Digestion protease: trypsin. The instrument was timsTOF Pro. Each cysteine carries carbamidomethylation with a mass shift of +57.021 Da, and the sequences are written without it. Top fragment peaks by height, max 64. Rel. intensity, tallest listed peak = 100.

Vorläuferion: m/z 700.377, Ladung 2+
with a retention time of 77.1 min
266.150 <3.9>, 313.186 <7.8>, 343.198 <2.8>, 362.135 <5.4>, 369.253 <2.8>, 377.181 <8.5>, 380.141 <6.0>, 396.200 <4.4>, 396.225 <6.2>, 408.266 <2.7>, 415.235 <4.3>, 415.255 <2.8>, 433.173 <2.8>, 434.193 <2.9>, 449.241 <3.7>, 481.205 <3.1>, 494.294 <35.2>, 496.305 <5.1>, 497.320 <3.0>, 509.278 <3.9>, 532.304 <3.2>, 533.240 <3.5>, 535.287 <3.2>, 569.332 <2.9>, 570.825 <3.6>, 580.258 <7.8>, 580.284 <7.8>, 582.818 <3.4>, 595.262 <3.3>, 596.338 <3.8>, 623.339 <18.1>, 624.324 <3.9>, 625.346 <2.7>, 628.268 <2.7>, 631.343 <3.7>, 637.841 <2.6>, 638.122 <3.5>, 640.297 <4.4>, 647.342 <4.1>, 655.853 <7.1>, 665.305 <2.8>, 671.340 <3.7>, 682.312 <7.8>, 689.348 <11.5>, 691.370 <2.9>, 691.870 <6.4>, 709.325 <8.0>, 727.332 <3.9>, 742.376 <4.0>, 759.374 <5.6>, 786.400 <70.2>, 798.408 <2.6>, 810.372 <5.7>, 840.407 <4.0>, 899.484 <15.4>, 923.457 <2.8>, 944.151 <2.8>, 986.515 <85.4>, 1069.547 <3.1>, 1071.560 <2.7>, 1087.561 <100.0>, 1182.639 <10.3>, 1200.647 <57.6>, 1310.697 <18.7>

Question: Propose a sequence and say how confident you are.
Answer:
1) AQLTSLYESFIK - very strong

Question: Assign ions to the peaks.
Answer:
- b3, 313.186
- internal QLT, 343.198
- internal YES-H2O, 362.135
- internal YES, 380.141
- b4-H2O, 396.225
- internal LTSL, 415.255
- y4, 494.294
- b6-H2O, 596.338
- y5, 623.339
- y11-H2O++, 655.853
- precursor-H2O++, 691.370
- y6, 786.400
- y7, 899.484
- y8, 986.515
- y9-H2O, 1069.547
- y9, 1087.561
- y10-H2O, 1182.639
- y10, 1200.647
- y11-H2O, 1310.697

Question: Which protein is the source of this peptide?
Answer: Apolipoprotein A-I-like (LOC113059710, A0A6P6LHG7, Carassius auratus), residues 242 to 253; number of other genes with the same peptide: 13.

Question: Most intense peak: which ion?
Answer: m/z 1087.561 is due to y9, that is, the last 9 residues (TSLYESFIK), charge 1+.

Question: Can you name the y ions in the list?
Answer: y4, y5, y6, y7, y8, y9 and y10.

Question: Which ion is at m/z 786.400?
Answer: m/z 786.400 is assigned as y6, that is, the last 6 residues (YESFIK), charge 1+.